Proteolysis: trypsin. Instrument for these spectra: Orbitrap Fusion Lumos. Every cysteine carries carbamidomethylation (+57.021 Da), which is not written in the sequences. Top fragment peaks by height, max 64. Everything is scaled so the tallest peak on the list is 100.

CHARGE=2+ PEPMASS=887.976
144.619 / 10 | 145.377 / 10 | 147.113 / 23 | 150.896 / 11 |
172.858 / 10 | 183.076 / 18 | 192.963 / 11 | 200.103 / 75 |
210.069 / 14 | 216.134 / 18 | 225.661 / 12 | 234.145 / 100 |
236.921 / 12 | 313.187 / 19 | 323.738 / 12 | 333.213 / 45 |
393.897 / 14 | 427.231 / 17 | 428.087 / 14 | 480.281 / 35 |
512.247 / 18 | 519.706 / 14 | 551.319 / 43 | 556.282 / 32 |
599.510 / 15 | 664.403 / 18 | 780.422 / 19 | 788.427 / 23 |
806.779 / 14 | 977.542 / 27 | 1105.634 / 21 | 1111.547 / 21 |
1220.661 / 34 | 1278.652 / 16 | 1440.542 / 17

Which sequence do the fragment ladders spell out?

The precursor ion at m/z 887.976 carries charge 2+, so its neutral mass is 1773.937 Da.

Here is the y series, read from the C-terminus and starting from water plus a proton (19.018):
y1 147.113: +128.095 = K
y2 234.145: +87.032 = S
y3 333.213: +99.068 = V
y4 480.281: +147.068 = F
y5 551.319: +71.038 = A
y6 664.403: +113.084 = L/I
y? 977.542: +313.139 = residues left unassigned
y? 1105.634: +128.092 = K
y? 1220.661: +115.027 = D
From the last y ion up to MH+: 554.28 = residues left unassigned

b ladder (N-terminus first), start = proton (1.007):
b2 200.103: +199.096 = a gap, perhaps A + Q
b3 313.187: +113.084 = L/I
b4 427.231: +114.044 = N
b? 1111.547: +684.316 = residues left unassigned

b 427.231 plus y 1220.661 differs from the neutral mass plus two protons by 128.06 = Q

So far the sequence reads [199.096 Da]LNQDK[313.139 Da]LAFVSK, with masses in place of the unread parts. L stands for leucine or isoleucine, which have the same mass.

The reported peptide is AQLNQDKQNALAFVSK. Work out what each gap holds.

- AQ: calculated 199.096, observed 199.096
- QNA: calculated 313.139, observed 313.139
The peptide's calculated mass is 1773.937 Da.

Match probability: 99%
Fragment ions:
147.113  y1
234.145  y2
333.213  y3
480.281  y4
551.319  y5
664.403  y6
977.542  y9
1105.634  y10
1220.661  y11
788.427  y14++
200.103  b2
313.187  b3
427.231  b4
1111.547  b10
556.282  b10++
216.134  y2-H2O
183.076  b2-NH3
512.247  b9-NH3++
1278.652  b12-NH3